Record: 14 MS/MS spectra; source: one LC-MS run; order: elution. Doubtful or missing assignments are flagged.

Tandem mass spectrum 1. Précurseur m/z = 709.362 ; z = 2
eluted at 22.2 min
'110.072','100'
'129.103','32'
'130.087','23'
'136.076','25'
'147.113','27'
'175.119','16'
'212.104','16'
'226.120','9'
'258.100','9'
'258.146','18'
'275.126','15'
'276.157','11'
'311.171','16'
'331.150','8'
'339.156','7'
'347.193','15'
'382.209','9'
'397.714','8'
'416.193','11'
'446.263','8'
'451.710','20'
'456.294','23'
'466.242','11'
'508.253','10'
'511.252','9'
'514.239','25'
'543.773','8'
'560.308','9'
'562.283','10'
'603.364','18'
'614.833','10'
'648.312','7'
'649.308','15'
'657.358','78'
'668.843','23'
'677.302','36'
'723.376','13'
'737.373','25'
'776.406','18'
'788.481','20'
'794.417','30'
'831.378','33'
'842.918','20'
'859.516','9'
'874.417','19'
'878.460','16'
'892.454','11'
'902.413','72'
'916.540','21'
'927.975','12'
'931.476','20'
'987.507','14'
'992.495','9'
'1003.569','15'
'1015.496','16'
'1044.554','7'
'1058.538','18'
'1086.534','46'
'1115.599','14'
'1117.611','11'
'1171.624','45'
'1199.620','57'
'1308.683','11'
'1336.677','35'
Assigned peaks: 175.119 -> y1 +R | 456.294 -> y4 +PAI | 603.364 -> y5 +F | 788.481 -> y7 +GK | 859.516 -> y8 +A | 916.540 -> y9 +G | 1003.569 -> y10 +S | 1117.611 -> y11 +N | 614.833 -> y12-17^2+
Call: GDQNSGAGKFPAIR [good]

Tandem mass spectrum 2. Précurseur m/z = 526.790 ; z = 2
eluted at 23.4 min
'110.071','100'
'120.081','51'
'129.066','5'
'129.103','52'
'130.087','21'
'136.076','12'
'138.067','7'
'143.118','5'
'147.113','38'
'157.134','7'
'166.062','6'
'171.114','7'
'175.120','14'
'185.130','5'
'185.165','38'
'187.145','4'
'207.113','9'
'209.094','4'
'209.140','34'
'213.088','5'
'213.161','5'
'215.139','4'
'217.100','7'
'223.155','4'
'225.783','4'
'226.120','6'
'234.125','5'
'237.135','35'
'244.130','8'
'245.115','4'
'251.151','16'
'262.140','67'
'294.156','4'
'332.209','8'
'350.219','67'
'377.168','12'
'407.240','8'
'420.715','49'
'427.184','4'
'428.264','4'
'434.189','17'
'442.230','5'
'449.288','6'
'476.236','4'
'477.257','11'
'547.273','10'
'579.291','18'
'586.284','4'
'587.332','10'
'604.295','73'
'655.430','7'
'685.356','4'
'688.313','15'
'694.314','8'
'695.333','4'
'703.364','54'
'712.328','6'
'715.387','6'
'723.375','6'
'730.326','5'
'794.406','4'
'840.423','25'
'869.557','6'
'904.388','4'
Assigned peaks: 147.113 -> y1 +K | 262.140 -> y2 +D | 377.168 -> y3 +D | 434.189 -> y4 +G | 547.273 -> y5 +L | 604.295 -> y6 +G | 703.364 -> y7 +V | 840.423 -> y8 +H | 420.715 -> y8^2+ | 477.257 -> y9^2+ +L | 213.161 -> b2 +VL | 350.219 -> b3 +H | 449.288 -> b4 +V | 129.103 -> y1-18 | 130.087 -> y1-17 | 244.130 -> y2-18 | 245.115 -> y2-17 | 586.284 -> y6-18 | 685.356 -> y7-18 | 332.209 -> b3-18 | 185.165 -> a2 | 143.118 -> int GL-28 | 171.114 -> int GL | 209.140 -> int HV-28 | 223.155 -> int LH-28 | 237.135 -> int HV | 251.151 -> int LH | 294.156 -> int HVG | 407.240 -> int LHVG | 110.071 -> immonium H
Call: VLHVGLGDDK [firm]

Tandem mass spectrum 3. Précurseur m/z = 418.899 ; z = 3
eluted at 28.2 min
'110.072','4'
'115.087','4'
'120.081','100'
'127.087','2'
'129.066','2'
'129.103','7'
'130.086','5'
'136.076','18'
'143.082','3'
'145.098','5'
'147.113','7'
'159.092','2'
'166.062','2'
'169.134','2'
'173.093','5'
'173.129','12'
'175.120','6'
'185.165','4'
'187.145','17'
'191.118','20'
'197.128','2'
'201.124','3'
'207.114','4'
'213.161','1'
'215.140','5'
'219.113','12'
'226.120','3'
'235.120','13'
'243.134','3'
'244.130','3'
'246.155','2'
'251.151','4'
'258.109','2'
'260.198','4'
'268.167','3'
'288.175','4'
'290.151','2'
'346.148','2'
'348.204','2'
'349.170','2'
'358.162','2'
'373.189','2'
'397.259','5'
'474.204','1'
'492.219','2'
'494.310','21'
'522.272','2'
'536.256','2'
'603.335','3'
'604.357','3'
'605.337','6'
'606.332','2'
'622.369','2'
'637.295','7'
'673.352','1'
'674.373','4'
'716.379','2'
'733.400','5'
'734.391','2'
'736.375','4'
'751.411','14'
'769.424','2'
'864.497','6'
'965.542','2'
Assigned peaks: 147.113 -> y1 +K | 260.198 -> y2 +L | 397.259 -> y3 +H | 494.310 -> y4 +P | 622.369 -> y5 +Q | 751.411 -> y6 +E | 864.497 -> y7 +I | 965.542 -> y8 +T | 219.113 -> b2 +FA | 290.151 -> b3 +A | 129.103 -> y1-18 | 130.086 -> y1-17 | 605.337 -> y5-17 | 733.400 -> y6-18 | 734.391 -> y6-17 | 373.189 -> b4-18 | 191.118 -> a2 | 115.087 -> int AA-28 | 143.082 -> int AA | 145.098 -> int AT-28 | 173.093 -> int AT | 187.145 -> int TI-28 | 197.128 -> int TI-18 | 215.140 -> int TI | 226.120 -> int QP | 235.120 -> int PH | 243.134 -> int IE | 244.130 -> int AAT | 251.151 -> int HL | 258.109 -> int EQ | 348.204 -> int PHL | 492.219 -> int EQPH | 110.072 -> immonium H | 120.081 -> immonium F
Call: FAATIEQPHLK [firm]

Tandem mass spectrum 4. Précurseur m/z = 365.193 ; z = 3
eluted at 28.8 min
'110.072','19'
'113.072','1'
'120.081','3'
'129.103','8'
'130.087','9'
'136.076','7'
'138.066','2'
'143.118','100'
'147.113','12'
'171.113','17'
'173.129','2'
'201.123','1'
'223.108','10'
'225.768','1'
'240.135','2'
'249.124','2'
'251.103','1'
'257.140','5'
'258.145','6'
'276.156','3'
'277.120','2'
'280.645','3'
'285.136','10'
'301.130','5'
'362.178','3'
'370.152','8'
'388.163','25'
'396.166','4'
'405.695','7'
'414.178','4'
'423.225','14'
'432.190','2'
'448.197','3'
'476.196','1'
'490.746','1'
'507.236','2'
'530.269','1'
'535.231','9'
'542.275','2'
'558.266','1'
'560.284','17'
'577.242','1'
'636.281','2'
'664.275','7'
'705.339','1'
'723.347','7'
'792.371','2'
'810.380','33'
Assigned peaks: 147.113 -> y1 +K | 276.156 -> y2 +E | 423.225 -> y3 +F | 560.284 -> y4 +H | 280.645 -> y4^2+ | 723.347 -> y5 +Y | 362.178 -> y5^2+ | 810.380 -> y6 +S | 405.695 -> y6^2+ | 490.746 -> y8^2+ +GI | 171.113 -> b2 +LG | 129.103 -> y1-18 | 130.087 -> y1-17 | 258.145 -> y2-18 | 542.275 -> y4-18 | 705.339 -> y5-18 | 792.371 -> y6-18 | 143.118 -> a2 | 173.129 -> int IS-28 | 201.123 -> int IS | 223.108 -> int SY-28 | 249.124 -> int FE-28 | 251.103 -> int SY | 257.140 -> int HF-28 | 277.120 -> int FE | 285.136 -> int HF | 301.130 -> int YH | 370.152 -> int SYH-18 | 388.163 -> int SYH | 396.166 -> int HFE-18 | 414.178 -> int HFE | 448.197 -> int YHF | 535.231 -> int SYHF | 577.242 -> int YHFE | 110.072 -> immonium H | 120.081 -> immonium F | 136.076 -> immonium Y
Call: LGISYHFEK [firm]

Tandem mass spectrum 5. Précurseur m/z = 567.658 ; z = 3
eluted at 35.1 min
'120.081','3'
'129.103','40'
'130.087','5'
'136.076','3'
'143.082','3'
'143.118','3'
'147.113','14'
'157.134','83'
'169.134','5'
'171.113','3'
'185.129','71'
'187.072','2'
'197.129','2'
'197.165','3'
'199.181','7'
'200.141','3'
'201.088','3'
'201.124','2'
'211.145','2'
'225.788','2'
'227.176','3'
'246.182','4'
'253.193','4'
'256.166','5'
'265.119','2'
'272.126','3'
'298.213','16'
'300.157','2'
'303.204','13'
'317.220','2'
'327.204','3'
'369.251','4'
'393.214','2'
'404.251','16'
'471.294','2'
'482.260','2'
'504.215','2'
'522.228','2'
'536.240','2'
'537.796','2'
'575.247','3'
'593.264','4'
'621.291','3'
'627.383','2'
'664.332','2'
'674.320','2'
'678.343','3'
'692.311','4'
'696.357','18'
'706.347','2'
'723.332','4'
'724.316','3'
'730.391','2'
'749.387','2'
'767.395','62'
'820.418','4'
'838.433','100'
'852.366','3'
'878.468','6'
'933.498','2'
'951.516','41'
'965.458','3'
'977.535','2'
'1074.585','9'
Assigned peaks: 147.113 -> y1 +K | 246.182 -> y2 +V | 317.220 -> y3 +A | 878.468 -> y8 | 977.535 -> y9 +V | 1074.585 -> y10 +P | 537.796 -> y10^2+ | 730.391 -> y14^2+ | 627.383 -> b6 | 129.103 -> y1-18 | 130.087 -> y1-17 | 482.260 -> b5-17 | 120.081 -> immonium F
Call: KIDAAKPVGEVFEAVK [good]
Probable second peptide in the scan: ALIAAEYTGVK, 2+, precursor 568.32. Ions: 185.129 -> b2 | 298.213 -> b3 | 303.204 -> y3 | 369.251 -> b4 | 404.251 -> y4 | 696.357 -> y6 | 767.395 -> y7 | 838.433 -> y8 | 951.516 -> y9

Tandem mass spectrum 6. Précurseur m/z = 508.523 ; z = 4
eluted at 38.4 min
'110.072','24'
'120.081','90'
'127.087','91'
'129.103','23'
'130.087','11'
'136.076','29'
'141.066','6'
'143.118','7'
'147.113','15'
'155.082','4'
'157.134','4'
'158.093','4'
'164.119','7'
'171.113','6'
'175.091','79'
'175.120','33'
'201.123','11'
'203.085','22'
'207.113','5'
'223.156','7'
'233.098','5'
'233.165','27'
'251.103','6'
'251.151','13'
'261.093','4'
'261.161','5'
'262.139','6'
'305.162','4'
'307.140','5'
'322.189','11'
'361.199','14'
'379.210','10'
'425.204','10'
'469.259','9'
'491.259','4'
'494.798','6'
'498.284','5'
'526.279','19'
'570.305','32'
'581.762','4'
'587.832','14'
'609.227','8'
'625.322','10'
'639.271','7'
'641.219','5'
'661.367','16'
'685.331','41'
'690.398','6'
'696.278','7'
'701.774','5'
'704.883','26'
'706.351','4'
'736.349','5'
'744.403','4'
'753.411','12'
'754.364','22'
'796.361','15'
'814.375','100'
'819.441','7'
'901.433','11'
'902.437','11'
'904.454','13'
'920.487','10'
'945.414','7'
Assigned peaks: 175.120 -> y1 +R | 494.798 -> y8^2+ | 587.832 -> y10^2+ +AD | 661.367 -> y11^2+ +F | 704.883 -> y12^2+ +S | 753.411 -> y13^2+ +P | 251.151 -> b2 +HL | 379.210 -> b3 +Q | 526.279 -> b4 +F | 158.093 -> y1-17 | 744.403 -> y13-18^2+ | 361.199 -> b3-18 | 223.156 -> a2 | 498.284 -> a4 | 110.072 -> immonium H | 120.081 -> immonium F
Call: HLQFPSFADRLETSVKR [firm]

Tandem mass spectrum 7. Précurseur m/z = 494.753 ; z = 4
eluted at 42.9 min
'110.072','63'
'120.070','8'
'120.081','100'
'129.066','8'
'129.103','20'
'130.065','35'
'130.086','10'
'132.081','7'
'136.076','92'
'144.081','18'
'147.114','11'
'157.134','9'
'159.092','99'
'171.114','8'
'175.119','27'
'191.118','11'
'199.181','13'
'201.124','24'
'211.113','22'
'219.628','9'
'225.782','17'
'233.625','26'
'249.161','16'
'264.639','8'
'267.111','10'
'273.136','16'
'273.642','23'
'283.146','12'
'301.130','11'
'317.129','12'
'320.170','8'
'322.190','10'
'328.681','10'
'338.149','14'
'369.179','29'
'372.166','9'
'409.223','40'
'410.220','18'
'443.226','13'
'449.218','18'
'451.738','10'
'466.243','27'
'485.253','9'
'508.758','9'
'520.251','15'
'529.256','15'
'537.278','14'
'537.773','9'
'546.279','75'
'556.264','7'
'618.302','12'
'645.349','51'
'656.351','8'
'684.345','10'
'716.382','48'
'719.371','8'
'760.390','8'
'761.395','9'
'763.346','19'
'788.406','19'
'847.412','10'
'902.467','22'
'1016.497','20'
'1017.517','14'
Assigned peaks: 175.119 -> y1 +R | 322.190 -> y2 +F | 409.223 -> y3 +S | 546.279 -> y4 +H | 273.642 -> y4^2+ | 645.349 -> y5 +V | 716.382 -> y6 +A | 902.467 -> y7 +W | 451.738 -> y7^2+ | 1016.497 -> y8 +N | 508.758 -> y8^2+ | 466.243 -> b4 | 233.625 -> b4^2+ | 537.278 -> b5 +A | 684.345 -> b6 +F | 847.412 -> b7 +Y | 283.146 -> b7^3+ | 537.773 -> b9^2+ +LN | 529.256 -> y4-17 | 264.639 -> y4-18^2+ | 443.226 -> y7-17^2+ | 449.218 -> b4-17 | 520.251 -> b5-17 | 656.351 -> a6 | 171.114 -> int AV | 267.111 -> int EH | 273.136 -> int NW-28 | 301.130 -> int NW | 338.149 -> int AEH | 372.166 -> int NWA | 485.253 -> int LNWA | 110.072 -> immonium H | 120.081 -> immonium F | 136.076 -> immonium Y | 159.092 -> immonium W
Call: KAEHAFYLNWAVHSFR [firm]

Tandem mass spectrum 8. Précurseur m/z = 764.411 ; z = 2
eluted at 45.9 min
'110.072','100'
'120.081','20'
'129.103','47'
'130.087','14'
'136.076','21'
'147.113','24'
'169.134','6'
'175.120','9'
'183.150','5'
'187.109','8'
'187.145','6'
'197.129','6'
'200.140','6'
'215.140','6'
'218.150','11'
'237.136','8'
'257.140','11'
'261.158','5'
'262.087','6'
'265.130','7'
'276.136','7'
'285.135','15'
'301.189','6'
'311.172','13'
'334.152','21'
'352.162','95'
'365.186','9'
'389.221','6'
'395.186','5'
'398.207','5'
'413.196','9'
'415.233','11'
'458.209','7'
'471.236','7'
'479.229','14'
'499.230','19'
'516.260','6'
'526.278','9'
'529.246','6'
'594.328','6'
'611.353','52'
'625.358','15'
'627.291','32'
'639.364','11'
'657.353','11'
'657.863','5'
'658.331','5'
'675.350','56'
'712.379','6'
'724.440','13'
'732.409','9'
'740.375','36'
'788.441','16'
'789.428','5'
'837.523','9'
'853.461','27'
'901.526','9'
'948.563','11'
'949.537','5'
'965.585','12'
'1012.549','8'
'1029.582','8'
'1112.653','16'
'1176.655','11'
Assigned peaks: 147.113 -> y1 +K | 218.150 -> y2 +A | 365.186 -> y3 +M[Oxidation] | 479.229 -> y4 +N | 675.350 -> y6 +PV | 788.441 -> y7 +L | 901.526 -> y8 +L | 1029.582 -> y9 +Q | 1176.655 -> y10 +F | 657.353 -> y11^2+ +H | 352.162 -> b3 +DVH | 499.230 -> b4 +F | 627.291 -> b5 +Q | 740.375 -> b6 +L | 853.461 -> b7 +L | 129.103 -> y1-18 | 130.087 -> y1-17 | 200.140 -> y2-18 | 301.189 -> y3-64 | 415.233 -> y4-64 | 611.353 -> y6-64 | 658.331 -> y6-17 | 724.440 -> y7-64 | 837.523 -> y8-64 | 965.585 -> y9-64 | 1012.549 -> y9-17 | 1112.653 -> y10-64 | 625.358 -> y11-64^2+ | 334.152 -> b3-18 | 187.109 -> a2 | 471.236 -> a4 | 712.379 -> a6 | 732.409 -> precursor-64^2+ | 169.134 -> int PV-28 | 197.129 -> int PV | 237.136 -> int VH | 257.140 -> int HF-28 | 262.087 -> int NM[Oxidation] | 276.136 -> int FQ | 285.135 -> int HF | 311.172 -> int PVN | 389.221 -> int FQL | 413.196 -> int HFQ | 458.209 -> int PVNM[Oxidation] | 526.278 -> int HFQL | 529.246 -> int PVNM[Oxidation]A | 110.072 -> immonium H | 120.081 -> immonium F
Call: DVHFQLLPVNM[Oxidation]AK [good]

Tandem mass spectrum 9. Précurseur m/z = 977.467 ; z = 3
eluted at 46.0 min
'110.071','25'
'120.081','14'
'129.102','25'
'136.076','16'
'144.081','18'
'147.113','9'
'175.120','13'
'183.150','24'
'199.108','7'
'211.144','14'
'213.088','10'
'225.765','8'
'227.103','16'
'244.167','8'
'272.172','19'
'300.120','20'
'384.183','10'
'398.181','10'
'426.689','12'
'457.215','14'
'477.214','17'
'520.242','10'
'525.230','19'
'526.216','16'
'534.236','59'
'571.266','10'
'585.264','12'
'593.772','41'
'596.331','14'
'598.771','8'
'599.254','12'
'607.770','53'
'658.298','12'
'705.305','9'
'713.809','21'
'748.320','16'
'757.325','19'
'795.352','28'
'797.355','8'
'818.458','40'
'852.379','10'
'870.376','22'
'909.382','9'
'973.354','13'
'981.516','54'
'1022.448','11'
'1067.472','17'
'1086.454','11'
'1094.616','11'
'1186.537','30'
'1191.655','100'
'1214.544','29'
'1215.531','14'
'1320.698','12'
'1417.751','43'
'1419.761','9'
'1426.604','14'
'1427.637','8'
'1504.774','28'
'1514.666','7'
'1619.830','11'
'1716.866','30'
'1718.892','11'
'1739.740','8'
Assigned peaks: 175.120 -> y1 +R | 272.172 -> y2 +P | 818.458 -> y7 | 981.516 -> y8 +Y | 1094.616 -> y9 +I | 1191.655 -> y10 +P | 596.331 -> y10^2+ | 1320.698 -> y11 +E | 1417.751 -> y12 +P | 1504.774 -> y13 +S | 1619.830 -> y14 +D | 1716.866 -> y15 +P | 457.215 -> b4 | 571.266 -> b5 +N | 658.298 -> b6 +S | 795.352 -> b7 +H | 398.181 -> b7^2+ | 852.379 -> b8 +G | 426.689 -> b8^2+ | 477.214 -> b9^2+ +T | 1067.472 -> b10 +N | 534.236 -> b10^2+ | 1214.544 -> b11 +F | 607.770 -> b11^2+ | 1426.604 -> b13 +PD | 713.809 -> b13^2+ | 757.325 -> b14^2+ +S | 1739.740 -> b16 +PE | 870.376 -> b16^2+ | 525.230 -> b10-18^2+ | 598.771 -> b11-18^2+ | 599.254 -> b11-17^2+ | 705.305 -> b13-17^2+ | 748.320 -> b14-18^2+ | 1186.537 -> a11 | 183.150 -> int PI-28 | 199.108 -> int PE-28 | 211.144 -> int PI | 213.088 -> int PD | 227.103 -> int PE | 300.120 -> int PDS | 526.216 -> int PDSPE | 110.071 -> immonium H | 120.081 -> immonium F | 136.076 -> immonium Y
Call: ARNDNSHGTNFPDSPEPIYGTQFLPR [firm]

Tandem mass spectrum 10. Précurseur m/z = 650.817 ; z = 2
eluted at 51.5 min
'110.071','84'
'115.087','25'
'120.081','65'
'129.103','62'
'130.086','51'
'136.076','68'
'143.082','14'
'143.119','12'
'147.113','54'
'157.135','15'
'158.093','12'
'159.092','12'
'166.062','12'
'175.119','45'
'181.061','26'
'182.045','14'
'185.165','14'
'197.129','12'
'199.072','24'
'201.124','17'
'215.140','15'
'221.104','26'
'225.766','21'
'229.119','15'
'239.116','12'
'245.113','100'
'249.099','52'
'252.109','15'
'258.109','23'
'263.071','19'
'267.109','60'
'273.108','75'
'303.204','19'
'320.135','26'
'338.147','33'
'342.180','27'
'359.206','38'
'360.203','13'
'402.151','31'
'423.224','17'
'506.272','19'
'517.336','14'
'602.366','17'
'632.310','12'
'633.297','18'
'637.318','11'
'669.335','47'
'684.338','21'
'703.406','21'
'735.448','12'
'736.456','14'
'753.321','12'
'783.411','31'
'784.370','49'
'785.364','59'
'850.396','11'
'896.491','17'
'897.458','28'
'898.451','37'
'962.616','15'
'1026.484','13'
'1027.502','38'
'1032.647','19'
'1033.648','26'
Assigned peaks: 147.113 -> y1 +K | 423.224 -> y3 +FE | 684.338 -> y5 +NF | 783.411 -> y6 +V | 896.491 -> y7 +L | 143.082 -> b2 +AA | 258.109 -> b3 +D | 129.103 -> y1-18 | 130.086 -> y1-17 | 115.087 -> a2 | 120.081 -> immonium F
Call: AADM[Oxidation]LVNFFEK [firm]
Probable second peptide in the scan: EHALLAFTLGVK, 2+, precursor 649.88. Ions: 267.109 -> b2 | 303.204 -> y3 | 338.147 -> b3 | 517.336 -> y5 | 735.448 -> y7 | 1032.647 -> y10

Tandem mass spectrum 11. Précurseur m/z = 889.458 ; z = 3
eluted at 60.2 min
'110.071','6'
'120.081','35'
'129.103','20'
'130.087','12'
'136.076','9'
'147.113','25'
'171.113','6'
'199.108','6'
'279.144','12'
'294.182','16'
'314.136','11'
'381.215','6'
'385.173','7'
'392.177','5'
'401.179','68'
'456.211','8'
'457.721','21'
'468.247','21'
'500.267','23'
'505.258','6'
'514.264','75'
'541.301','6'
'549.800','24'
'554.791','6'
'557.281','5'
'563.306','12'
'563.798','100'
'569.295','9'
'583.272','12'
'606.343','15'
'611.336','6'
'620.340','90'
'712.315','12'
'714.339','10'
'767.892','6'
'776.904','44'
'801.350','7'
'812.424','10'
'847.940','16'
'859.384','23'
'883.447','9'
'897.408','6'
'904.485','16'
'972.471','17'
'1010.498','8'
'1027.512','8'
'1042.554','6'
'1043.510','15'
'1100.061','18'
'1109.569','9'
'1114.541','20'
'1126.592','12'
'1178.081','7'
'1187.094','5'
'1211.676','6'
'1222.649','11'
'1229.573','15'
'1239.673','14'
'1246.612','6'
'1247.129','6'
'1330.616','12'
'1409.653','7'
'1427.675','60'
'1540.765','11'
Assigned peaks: 147.113 -> y1 +K | 294.182 -> y2 +F | 381.215 -> y3 +S | 468.247 -> y4 +S | 583.272 -> y5 +D | 712.315 -> y6 +E | 859.384 -> y7 +F | 972.471 -> y8 +L | 1043.510 -> y9 +A | 1114.541 -> y10 +A | 1229.573 -> y11 +D | 1330.616 -> y12 +T | 1427.675 -> y13 +P | 714.339 -> y13^2+ | 1540.765 -> y14 +L | 557.281 -> b4 | 279.144 -> b4^2+ | 801.350 -> b6 +ED | 401.179 -> b6^2+ | 457.721 -> b7^2+ +L | 1027.512 -> b8 +L | 514.264 -> b8^2+ | 1126.592 -> b9 +V | 563.798 -> b9^2+ | 1239.673 -> b10 +L | 620.340 -> b10^2+ | 776.904 -> b13^2+ +PTD | 812.424 -> b14^2+ +A | 847.940 -> b15^2+ +A | 904.485 -> b16^2+ +L | 1100.061 -> b19^2+ +FED | 1187.094 -> b21^2+ +SS | 129.103 -> y1-18 | 130.087 -> y1-17 | 1409.653 -> y13-18 | 392.177 -> b6-18^2+ | 897.408 -> b7-17 | 1010.498 -> b8-17 | 505.258 -> b8-18^2+ | 1109.569 -> b9-17 | 554.791 -> b9-18^2+ | 1222.649 -> b10-17 | 611.336 -> b10-18^2+ | 767.892 -> b13-18^2+ | 1178.081 -> b21-18^2+ | 1211.676 -> a10 | 883.447 -> precursor-18^3+ | 171.113 -> int PT-28 | 199.108 -> int PT | 314.136 -> int PTD | 385.173 -> int PTDA | 456.211 -> int PTDAA | 569.295 -> int PTDAAL | 120.081 -> immonium F
Call: ERRDEDLLVLPTDAALFEDSSFK [good]

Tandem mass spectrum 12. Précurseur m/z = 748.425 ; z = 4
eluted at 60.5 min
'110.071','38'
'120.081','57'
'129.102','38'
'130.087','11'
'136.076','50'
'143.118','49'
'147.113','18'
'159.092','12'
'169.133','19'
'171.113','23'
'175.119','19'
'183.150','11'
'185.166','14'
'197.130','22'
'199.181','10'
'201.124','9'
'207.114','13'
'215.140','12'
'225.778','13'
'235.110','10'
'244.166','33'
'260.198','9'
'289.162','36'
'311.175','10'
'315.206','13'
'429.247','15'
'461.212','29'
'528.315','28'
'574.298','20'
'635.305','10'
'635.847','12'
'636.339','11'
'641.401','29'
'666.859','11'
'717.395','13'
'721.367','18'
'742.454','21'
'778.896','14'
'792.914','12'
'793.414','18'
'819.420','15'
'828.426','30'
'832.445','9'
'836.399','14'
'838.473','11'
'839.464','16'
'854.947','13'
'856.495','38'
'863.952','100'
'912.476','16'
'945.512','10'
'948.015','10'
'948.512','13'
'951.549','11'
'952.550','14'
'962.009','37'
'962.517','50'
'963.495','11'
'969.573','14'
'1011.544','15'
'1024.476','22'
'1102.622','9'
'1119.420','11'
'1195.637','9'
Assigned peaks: 147.113 -> y1 +K | 244.166 -> y2 +P | 315.206 -> y3 +A | 429.247 -> y4 +N | 528.315 -> y5 +V | 641.401 -> y6 +I | 742.454 -> y7 +T | 856.495 -> y8 +N | 969.573 -> y9 +L | 171.113 -> b2 +AV | 792.914 -> b15^2+ | 828.426 -> b16^2+ +A | 863.952 -> b17^2+ +A | 912.476 -> b18^2+ +P | 962.009 -> b19^2+ +V | 1011.544 -> b20^2+ +V | 129.102 -> y1-18 | 130.087 -> y1-17 | 838.473 -> y8-18 | 839.464 -> y8-17 | 952.550 -> y9-17 | 1195.637 -> b12-18 | 666.859 -> b13-18^2+ | 819.420 -> b16-18^2+ | 854.947 -> b17-18^2+ | 143.118 -> a2 | 169.133 -> int PV-28 | 197.130 -> int PV | 201.124 -> int VT | 207.114 -> int FS-28 | 215.140 -> int IT | 235.110 -> int FS | 110.071 -> immonium H | 120.081 -> immonium F | 136.076 -> immonium Y | 793.414 -> b15^2+ isotope | 962.517 -> b19^2+ isotope
Call: AVYSAITHLGVTHFSAAPVVLNTIVNAPK [good]

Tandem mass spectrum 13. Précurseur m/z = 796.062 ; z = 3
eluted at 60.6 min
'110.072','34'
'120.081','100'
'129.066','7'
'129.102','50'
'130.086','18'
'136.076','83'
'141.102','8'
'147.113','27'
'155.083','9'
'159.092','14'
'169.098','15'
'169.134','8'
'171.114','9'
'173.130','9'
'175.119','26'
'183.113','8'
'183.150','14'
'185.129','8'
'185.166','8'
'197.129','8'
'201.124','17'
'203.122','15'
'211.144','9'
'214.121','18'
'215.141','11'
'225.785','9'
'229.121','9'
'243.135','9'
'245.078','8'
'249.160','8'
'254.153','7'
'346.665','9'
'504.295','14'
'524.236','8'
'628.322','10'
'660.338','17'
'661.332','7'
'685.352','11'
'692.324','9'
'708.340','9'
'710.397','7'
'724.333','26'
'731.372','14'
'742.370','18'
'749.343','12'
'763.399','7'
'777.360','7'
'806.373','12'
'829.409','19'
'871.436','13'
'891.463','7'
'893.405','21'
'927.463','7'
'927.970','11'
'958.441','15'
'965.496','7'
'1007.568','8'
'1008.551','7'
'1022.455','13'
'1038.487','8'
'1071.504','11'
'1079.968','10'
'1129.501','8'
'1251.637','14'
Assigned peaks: 175.119 -> y1 +R | 524.236 -> y4 +AMM[Oxidation] | 692.324 -> y6 +PA | 346.665 -> y6^2+ | 749.343 -> y7 +G | 806.373 -> y8 +G | 893.405 -> y9 +S | 1022.455 -> y10 +E | 245.078 -> b2 +ED | 1251.637 -> b11 | 628.322 -> y6-64 | 685.352 -> y7-64 | 742.370 -> y8-64 | 958.441 -> y10-64
Call: EDPSLKPILEEIESGGPAAMM[Oxidation]R [tentative] / EDPSLKPILEEIESGGPAAM[Oxidation]MR [tentative]
Too few site-determining ions to place the modification firmly.

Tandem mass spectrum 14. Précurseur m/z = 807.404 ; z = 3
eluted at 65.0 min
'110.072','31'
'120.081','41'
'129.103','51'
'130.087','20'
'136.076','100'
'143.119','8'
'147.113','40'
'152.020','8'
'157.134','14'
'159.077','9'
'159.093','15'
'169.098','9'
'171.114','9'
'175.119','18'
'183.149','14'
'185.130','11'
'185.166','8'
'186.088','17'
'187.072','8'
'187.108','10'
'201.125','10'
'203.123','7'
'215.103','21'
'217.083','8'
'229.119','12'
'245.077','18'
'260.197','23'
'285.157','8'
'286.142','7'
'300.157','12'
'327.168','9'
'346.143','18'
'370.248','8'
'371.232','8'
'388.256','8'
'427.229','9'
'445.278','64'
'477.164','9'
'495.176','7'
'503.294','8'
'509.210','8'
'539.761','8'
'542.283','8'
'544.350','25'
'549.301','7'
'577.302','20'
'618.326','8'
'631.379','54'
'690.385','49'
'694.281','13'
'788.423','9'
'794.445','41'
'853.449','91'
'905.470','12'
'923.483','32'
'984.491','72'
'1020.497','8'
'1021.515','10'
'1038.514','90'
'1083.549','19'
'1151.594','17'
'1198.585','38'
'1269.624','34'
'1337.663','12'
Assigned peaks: 147.113 -> y1 +K | 260.197 -> y2 +L | 388.256 -> y3 +Q | 445.278 -> y4 +G | 544.350 -> y5 +V | 631.379 -> y6 +S | 794.445 -> y7 +Y | 923.483 -> y8 +E | 1038.514 -> y9 +D | 1151.594 -> y10 +I | 1337.663 -> y12 +DA | 577.302 -> b5 | 690.385 -> b6 +L | 853.449 -> b7 +Y | 427.229 -> b7^2+ | 984.491 -> b8 +M | 1083.549 -> b9 +V | 542.283 -> b9^2+ | 1198.585 -> b10 +D | 1269.624 -> b11 +A | 129.103 -> y1-18 | 130.087 -> y1-17 | 370.248 -> y3-18 | 371.232 -> y3-17 | 905.470 -> y8-18 | 1020.497 -> y9-18 | 169.098 -> b2-17 | 549.301 -> a5 | 157.134 -> int AI-28 | 159.077 -> int DA-28 | 185.130 -> int AI | 186.088 -> int GQ | 187.072 -> int DA | 187.108 -> int SV | 201.125 -> int EV-28 | 215.103 -> int VD | 217.083 -> int DE-28 | 229.119 -> int EV | 245.077 -> int DE | 285.157 -> int VGQ | 286.142 -> int VDA | 300.157 -> int DAI | 346.143 -> int MVD | 495.176 -> int DEYS | 509.210 -> int YMVD | 136.076 -> immonium Y
Call: KGYEVLYMVDAIDEYSVGQLK [firm]

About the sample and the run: The proteins had been digested by trypsin. The experiment used HCD for fragmentation.